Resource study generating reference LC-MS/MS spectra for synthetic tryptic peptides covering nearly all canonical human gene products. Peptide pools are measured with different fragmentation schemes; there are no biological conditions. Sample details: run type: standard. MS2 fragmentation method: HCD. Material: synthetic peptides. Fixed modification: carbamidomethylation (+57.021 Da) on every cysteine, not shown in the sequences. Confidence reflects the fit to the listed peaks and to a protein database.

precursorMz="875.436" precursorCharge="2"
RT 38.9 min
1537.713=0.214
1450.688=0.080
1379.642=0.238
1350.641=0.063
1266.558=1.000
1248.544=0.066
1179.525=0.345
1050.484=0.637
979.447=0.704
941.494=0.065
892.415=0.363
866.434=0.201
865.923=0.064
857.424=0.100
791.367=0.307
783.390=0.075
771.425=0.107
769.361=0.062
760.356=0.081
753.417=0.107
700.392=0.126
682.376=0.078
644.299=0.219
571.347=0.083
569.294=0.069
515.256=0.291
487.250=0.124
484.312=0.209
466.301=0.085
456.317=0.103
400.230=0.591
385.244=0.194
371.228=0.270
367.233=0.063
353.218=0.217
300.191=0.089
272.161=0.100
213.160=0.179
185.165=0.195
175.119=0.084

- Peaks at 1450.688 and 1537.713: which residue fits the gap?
  A difference of 87.025 is observed; it matches serine (S), residue mass 87.032.

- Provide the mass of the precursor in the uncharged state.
  1748.857 Da, which is the difference m/z − 1.00728 multiplied by 2.

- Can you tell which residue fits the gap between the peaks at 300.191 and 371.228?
  They sit 71.037 apart, and that matches alanine (A) (residue mass 71.037).

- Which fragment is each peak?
  175.119 (y1); 185.165 (a2); 213.160 (b2); 272.161 (internal-SAL); 300.191 (b3); 353.218 (b4-H2O); 371.228 (b4); 400.230 (y3); 456.317 (a5); 466.301 (b5-H2O); 484.312 (b5); 515.256 (y4); 571.347 (b6); 644.299 (y5); 682.376 (b7-H2O); 700.392 (b7); 753.417 (b8-H2O); 760.356 (y14-H2O^2); 769.361 (y14^2); 771.425 (b8); 791.367 (y6); 866.434 (p-H2O^2); 892.415 (y7); 941.494 (b10-H2O); 979.447 (y8); 1050.484 (y9); 1179.525 (y10); 1248.544 (y11-H2O); 1266.558 (y11); 1350.641 (b13); 1379.642 (y12); 1450.688 (y13); 1537.713 (y14)

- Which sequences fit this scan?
  - LVSALSEASTFEDPQR | very high

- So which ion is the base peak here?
  The peak at m/z 1266.558 comes from y11, that is, the last 11 residues (SEASTFEDPQR), charge 1+.

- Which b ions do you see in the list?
  b2, b3, b4, b5, b6, b7, b8 and b13.

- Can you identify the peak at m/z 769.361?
  mz=769.361; ion=y14^2; description=the last 14 residues (SALSEASTFEDPQR), charge 2+